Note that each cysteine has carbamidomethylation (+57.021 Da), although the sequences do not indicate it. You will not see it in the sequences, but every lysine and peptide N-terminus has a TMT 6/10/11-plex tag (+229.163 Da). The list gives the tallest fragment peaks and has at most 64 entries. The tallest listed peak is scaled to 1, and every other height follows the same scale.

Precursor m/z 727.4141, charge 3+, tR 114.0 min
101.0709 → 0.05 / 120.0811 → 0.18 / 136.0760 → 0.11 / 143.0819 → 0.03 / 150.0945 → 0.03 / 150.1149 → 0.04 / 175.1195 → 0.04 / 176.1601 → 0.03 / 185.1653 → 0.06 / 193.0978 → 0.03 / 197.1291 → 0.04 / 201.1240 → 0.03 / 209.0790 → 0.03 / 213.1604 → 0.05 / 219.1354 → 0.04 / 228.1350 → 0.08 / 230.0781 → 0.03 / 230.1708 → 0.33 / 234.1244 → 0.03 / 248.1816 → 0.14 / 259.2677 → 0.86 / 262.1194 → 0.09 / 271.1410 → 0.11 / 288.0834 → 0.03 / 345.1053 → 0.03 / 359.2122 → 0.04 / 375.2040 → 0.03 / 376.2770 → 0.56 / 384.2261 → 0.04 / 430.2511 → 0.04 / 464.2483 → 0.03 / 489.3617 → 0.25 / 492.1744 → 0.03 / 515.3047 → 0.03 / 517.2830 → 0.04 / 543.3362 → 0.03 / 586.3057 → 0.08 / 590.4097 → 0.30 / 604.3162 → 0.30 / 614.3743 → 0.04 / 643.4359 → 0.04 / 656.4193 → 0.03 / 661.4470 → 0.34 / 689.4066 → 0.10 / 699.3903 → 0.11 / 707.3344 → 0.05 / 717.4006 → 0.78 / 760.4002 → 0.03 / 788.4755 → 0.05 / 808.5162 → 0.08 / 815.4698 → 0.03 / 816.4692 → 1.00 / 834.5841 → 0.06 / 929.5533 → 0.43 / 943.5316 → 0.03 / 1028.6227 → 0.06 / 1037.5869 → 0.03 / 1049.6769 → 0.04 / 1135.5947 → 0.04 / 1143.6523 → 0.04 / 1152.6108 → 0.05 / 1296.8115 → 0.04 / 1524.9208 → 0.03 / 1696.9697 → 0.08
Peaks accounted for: y1+ at 376.2770, y2+ at 489.3617, y3+ at 590.4097, y4+ at 661.4470, y5+ at 808.5162, y7+ at 1037.5869, y8+ at 1152.6108, b1+ at 359.2122, b2+ at 430.2511, b3+ at 517.2830, b4+ at 604.3162, b5+ at 717.4006, b6+ at 816.4692, b7+ at 929.5533, b8+ at 1028.6227, b9+ at 1143.6523, y4-H2O+ at 643.4359, y8-NH3+ at 1135.5947, b4-H2O+ at 586.3057, b5-H2O+ at 699.3903, a5+ at 689.4066, a6+ at 788.4755, LV-CO internal at 185.1653, SL internal at 201.1240, LV internal at 213.1604, DN internal at 230.0781, NF-CO internal at 234.1244, NF internal at 262.1194, DDN internal at 345.1053, DDNF internal at 492.1744, F immonium at 120.0811, intact tag at 230.1708
Candidate sequences: {"EASSLVLVDDNFATIK": "almost certain"}
Modifications: only the fixed ones | Chemical formula: C92[13C]8H164N20[15N]2O31 | Precursor mass error: +2.9 ppm | Explained intensity: 71% | Backbone bonds with an ion: 14 of 15 | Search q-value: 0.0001 | Organism: Bacillus subtilis | Neutral mass: 2179.220 Da

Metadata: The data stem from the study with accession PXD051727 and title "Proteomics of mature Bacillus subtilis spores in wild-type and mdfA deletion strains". Source organism: Bacillus subtilis PY79. Sample details: strain: PY79; material: mature spores; extract: high pH reversed-phase peptide fraction; fraction: 4. The protease used was trypsin. The instrument in this experiment was Orbitrap Fusion.